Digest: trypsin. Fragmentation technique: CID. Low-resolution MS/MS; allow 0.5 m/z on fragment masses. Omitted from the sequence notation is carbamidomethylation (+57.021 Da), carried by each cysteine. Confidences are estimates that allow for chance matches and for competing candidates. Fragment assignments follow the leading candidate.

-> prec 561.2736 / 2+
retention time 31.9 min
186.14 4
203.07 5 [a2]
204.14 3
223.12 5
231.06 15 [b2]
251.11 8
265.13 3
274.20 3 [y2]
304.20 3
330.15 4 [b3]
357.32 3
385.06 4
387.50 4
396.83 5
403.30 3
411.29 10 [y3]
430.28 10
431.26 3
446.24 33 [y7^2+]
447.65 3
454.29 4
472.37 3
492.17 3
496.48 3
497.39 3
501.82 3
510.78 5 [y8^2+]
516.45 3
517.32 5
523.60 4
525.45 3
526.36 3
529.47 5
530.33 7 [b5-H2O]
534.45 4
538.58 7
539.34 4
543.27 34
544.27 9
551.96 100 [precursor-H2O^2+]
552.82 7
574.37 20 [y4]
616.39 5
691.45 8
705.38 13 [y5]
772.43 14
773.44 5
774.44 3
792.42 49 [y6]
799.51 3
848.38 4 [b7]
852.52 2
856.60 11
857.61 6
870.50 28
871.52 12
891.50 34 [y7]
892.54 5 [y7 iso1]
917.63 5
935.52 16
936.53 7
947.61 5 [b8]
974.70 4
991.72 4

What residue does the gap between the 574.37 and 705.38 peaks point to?
Taking the difference yields 131.01, in agreement with methionine (M), residue mass 131.04.

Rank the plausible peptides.
1. TEVSMYHVR	99%